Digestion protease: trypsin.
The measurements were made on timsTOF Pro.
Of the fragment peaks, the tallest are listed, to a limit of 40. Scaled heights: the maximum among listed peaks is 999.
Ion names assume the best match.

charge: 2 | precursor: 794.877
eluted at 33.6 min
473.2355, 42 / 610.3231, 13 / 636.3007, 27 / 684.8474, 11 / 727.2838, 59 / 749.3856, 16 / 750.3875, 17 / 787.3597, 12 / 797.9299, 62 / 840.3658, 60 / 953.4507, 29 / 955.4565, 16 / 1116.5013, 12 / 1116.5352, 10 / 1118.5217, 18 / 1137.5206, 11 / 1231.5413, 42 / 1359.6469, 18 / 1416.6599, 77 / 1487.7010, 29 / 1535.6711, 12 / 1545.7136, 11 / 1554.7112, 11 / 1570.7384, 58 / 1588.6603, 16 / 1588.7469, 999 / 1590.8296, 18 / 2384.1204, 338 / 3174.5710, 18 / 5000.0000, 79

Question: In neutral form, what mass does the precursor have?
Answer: In daltons, 1587.739, from (m/z − 1.00728) × 2.

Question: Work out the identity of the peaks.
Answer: 727.2838 [y5] | 840.3658 [y6 +L] | 953.4507 [y7 +L] | 1116.5013 [y8 +Y] | 1231.5413 [y9 +D] | 1359.6469 [y10 +K] | 1416.6599 [y11 +G] | 1487.7010 [y12 +A] | 473.2355 [b5] | 636.3007 [b6 +Y] | 749.3856 [b7 +L] | 1137.5206 [b10 +LC(+57.02)D] | 1588.7469 [precursor]

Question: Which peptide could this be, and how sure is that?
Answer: TAGKDYLLC(+57.02)DYNR
Reliability: very high, 99%

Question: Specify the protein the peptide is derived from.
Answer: F-actin-capping protein subunit beta (VCS650_LOCUS11952, A0A814D6A0, Adineta steineri), residues 65 to 77; it is shared, with other genes numbering 3.

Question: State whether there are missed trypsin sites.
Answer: Yes, 1: after K4.

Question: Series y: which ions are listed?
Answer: y5, y6, y7, y8, y9, y10, y11 and y12.